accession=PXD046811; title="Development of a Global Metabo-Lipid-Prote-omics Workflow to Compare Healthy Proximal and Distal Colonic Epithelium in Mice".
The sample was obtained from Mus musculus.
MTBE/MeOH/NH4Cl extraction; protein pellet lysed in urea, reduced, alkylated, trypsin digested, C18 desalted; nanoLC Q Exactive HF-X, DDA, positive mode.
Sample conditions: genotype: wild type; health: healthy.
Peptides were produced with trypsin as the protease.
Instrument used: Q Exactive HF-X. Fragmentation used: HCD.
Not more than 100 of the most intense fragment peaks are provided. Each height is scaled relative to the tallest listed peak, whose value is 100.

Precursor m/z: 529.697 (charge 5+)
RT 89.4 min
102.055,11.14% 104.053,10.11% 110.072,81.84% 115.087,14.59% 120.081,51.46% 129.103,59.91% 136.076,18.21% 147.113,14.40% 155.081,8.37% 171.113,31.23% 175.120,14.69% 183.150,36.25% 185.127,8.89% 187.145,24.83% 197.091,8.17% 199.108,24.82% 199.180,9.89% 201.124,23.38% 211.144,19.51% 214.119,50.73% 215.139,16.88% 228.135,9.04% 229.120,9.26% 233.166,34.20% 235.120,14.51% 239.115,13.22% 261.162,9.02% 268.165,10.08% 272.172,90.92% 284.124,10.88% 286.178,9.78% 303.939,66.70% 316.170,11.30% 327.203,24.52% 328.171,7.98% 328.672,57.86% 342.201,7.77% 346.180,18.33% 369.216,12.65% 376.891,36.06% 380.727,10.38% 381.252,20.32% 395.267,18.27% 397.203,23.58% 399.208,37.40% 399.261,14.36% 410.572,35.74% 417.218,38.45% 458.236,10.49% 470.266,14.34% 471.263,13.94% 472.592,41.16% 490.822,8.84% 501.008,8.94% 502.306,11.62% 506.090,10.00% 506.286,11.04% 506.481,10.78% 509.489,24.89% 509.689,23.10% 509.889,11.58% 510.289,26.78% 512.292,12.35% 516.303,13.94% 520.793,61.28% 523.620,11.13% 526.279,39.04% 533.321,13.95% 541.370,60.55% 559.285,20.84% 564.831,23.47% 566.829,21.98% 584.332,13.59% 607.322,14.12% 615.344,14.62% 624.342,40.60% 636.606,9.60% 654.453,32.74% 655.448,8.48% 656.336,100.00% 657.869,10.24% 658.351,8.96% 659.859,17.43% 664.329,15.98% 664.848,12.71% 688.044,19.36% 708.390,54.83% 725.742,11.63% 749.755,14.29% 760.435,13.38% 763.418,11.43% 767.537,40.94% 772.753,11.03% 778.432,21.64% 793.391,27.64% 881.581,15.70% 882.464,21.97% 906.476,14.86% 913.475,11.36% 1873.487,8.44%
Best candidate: TPLSALGLKPHNPADILLHPTGEPR
How sure: 99%
Next best: none close
Elemental formula: C119H194N34O34; Calculated monoisotopic mass: 2643.4497 Da; Matched intensity: 40%; Protein match: Tensin-1 (Tns1, A0A087WQS0); Measured neutral mass: 2643.449 Da; Order taken from the database: S4-A5, G7-K9, P10-N12, G22-E23
Ions assigned: y1 175.120; y2 272.172; y4 458.236; y5 559.285; y6 656.336; y6 2+ 328.672; y7 793.391; y7 2+ 397.203; y8 906.476; y9 2+ 510.289; y10 2+ 566.829; y11 2+ 624.342; y12 2+ 659.859; y13 2+ 708.390; y13 3+ 472.592; y16 2+ 882.464; y19 3+ 688.044; y20 3+ 725.742; y22 3+ 778.432; y24 5+ 509.489; b2 199.108; b5 470.266; b12 3+ 410.572; a2 171.113; int. PAD 284.124; int. DIL 342.201; int. PLSA 369.216; imm E 102.055; imm H 110.072; y24 5+ isotope 509.689; y24 5+ 2nd isotope 509.889